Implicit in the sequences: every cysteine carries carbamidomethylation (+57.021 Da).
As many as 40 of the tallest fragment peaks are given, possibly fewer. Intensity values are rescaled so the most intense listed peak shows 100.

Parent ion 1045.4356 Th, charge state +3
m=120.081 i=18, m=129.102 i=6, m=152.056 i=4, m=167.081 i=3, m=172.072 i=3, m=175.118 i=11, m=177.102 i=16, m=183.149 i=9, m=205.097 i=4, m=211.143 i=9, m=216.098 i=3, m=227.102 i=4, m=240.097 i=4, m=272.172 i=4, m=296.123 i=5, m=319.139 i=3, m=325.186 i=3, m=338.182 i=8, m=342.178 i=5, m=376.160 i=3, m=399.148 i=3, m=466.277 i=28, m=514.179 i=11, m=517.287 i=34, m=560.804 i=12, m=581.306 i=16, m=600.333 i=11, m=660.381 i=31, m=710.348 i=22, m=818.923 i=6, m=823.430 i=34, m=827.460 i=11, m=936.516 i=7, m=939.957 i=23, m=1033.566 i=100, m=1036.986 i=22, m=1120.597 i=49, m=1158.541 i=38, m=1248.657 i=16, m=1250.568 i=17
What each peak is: y1 +R at 175.12; y2 +Y at 338.18; y3 +K at 466.28; y4 +D at 581.31; y5 +E at 710.35; y6 +L at 823.43; y7 +L at 936.52; y8 +P at 1033.57; y8²⁺ at 517.29; y9 +S at 1120.60; y9²⁺ at 560.80; y10 +Q at 1248.66; y16²⁺ at 939.96; b2 +GF at 205.10; b3 +N at 319.14; b4 +G at 376.16; y18-H2O²⁺ at 1036.99; a2 at 177.10; internal-NG at 172.07; internal-PL-CO at 183.15; internal-PL at 211.14; internal-QS at 216.10; internal-PE at 227.10; internal-EPDG at 399.15; internal-PDGED at 514.18; immonium F at 120.08
Proposed peptides:
#1 GFNGCDS(ph)PEPDGEDSLEQSPLLEDKYR, probability 0.80
#2 GFNGCDSPEPDGEDS(ph)LEQSPLLEDKYR, probability 0.20
Localization is not certain.
Protein match: Myocyte-specific enhancer factor 2D (MEF2D, Q14814)
Neutral mass: 3133.285 Da

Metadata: The sample material stems from Homo sapiens. The sample: material: cancer cell line. Digest: trypsin. Acquisition instrument: Q Exactive Plus.